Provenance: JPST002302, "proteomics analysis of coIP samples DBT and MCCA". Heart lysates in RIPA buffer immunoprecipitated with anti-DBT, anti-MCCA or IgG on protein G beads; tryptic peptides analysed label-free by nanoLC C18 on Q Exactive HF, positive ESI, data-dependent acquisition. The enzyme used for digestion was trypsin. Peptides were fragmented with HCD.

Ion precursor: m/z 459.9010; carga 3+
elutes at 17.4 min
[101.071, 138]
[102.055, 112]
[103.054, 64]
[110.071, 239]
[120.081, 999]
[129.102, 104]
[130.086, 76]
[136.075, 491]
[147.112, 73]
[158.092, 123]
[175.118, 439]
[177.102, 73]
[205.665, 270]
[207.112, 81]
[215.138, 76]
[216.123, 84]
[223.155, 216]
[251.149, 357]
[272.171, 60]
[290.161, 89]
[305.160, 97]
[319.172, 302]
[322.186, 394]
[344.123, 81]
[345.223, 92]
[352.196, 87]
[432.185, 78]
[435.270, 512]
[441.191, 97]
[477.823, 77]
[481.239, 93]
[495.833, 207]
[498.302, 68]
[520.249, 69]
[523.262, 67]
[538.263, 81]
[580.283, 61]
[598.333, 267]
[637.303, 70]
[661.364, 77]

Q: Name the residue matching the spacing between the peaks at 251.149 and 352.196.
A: The separation is 101.047, consistent with threonine (T) at residue mass 101.048.

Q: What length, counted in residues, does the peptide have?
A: It contains 11 residues.

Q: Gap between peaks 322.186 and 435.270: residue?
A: Gap 113.084: leucine or isoleucine (L/I), residue mass 113.084.

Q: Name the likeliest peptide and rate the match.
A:
1. HLTEGNQYLFR (99%)

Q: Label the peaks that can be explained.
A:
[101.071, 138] [imm Q]
[102.055, 112] [imm E]
[103.054, 64] [unknown]
[110.071, 239] [imm H]
[120.081, 999] [imm F]
[129.102, 104] [unknown]
[130.086, 76] [unknown]
[136.075, 491] [imm Y]
[147.112, 73] [unknown]
[158.092, 123] [y1-NH3]
[175.118, 439] [y1]
[177.102, 73] [unknown]
[205.665, 270] [unknown]
[207.112, 81] [unknown]
[215.138, 76] [int. LT]
[216.123, 84] [unknown]
[223.155, 216] [a2]
[251.149, 357] [b2]
[272.171, 60] [unknown]
[290.161, 89] [unknown]
[305.160, 97] [y2-NH3]
[319.172, 302] [unknown]
[322.186, 394] [y2]
[344.123, 81] [unknown]
[345.223, 92] [unknown]
[352.196, 87] [b3]
[432.185, 78] [unknown]
[435.270, 512] [y3]
[441.191, 97] [unknown]
[477.823, 77] [unknown]
[481.239, 93] [b4]
[495.833, 207] [unknown]
[498.302, 68] [unknown]
[520.249, 69] [b5-H2O]
[523.262, 67] [unknown]
[538.263, 81] [b5]
[580.283, 61] [unknown]
[598.333, 267] [y4]
[637.303, 70] [unknown]
[661.364, 77] [unknown]